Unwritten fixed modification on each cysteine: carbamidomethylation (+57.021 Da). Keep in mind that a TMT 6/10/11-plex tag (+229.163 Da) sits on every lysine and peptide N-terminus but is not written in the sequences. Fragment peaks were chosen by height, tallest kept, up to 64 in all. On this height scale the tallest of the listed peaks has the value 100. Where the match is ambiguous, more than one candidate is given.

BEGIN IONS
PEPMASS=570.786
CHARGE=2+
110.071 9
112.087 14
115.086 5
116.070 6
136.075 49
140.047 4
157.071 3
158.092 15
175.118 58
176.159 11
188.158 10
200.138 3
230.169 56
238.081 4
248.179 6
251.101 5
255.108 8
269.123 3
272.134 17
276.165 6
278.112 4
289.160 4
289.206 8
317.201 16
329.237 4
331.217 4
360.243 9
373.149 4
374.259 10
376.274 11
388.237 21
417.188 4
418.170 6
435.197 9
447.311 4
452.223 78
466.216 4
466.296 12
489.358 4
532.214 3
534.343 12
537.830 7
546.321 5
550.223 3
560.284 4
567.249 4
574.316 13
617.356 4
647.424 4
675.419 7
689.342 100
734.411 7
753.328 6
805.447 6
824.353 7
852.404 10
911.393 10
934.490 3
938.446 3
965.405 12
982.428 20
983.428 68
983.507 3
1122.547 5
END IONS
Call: SAWDYNR (prob. 99%)
Molecular formula: C48[13C]4H74N13[15N]O15
Calculated mass: 1139.5563 Da
Explained intensity: 60%
Bonds covered: 6 of 6
Order not shown by the fragments: none
Peak annotations: y1 (175.118), y2 (289.160), y3 (452.223), y4 (567.249), y5 (753.328), b1 (317.201), b2 (388.237), b3 (574.316), b4 (689.342), b5 (852.404), y1-NH3 (158.092), y2-NH3 (272.134), y3-NH3 (435.197), y4-NH3 (550.223), a1 (289.206), a2 (360.243), a3 (546.321), internal YN (278.112), internal AWD (373.149), imm R-NH3 (112.087), imm Y (136.075), cleaved tag (230.169)

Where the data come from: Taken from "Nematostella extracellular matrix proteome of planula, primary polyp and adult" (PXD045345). Biological source: Nematostella vectensis. Sample details: material: decellularized mesoglea (extracellular matrix). Protease for the digest: trypsin. The measurements were made on Q Exactive.